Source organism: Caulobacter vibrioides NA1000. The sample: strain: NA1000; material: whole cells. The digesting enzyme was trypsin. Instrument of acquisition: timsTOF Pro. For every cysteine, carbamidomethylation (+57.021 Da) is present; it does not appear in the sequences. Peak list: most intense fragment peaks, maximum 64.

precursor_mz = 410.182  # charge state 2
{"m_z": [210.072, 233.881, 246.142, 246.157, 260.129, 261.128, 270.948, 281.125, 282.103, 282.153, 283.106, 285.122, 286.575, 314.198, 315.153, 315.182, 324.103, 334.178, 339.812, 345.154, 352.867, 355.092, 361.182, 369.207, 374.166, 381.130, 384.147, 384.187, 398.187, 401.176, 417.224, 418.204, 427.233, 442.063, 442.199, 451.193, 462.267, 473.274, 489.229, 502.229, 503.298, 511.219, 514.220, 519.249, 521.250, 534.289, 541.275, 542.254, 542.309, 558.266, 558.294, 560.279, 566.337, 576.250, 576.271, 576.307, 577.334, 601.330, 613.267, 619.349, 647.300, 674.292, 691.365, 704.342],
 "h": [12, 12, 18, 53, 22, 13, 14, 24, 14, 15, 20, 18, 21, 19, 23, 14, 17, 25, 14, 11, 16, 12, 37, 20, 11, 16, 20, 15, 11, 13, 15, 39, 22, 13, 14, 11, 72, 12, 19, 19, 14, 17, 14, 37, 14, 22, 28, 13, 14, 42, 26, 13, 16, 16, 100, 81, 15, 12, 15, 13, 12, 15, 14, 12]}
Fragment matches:
246.157,y2
361.182,y3
418.204,y4
519.249,y5
260.129,y5 2+
576.271,y6
647.300,y7
704.342,y8
502.229,y5-NH3
558.266,y6-H2O
315.153,y7-H2O 2+
283.106,b4-H2O
384.147,b5-H2O
401.176,p-H2O 2+
Candidate: DGAGTGN[Deamidated]AR [firm]
Molecular formula: C30H50N12O15; Share of listed intensity explained: 33%; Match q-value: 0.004; From protein: Large ribosomal subunit protein bL25 (rplY, B8GZU9); Position in protein: 12-20; Taxon: Caulobacter vibrioides; Order taken from the database: A8-R9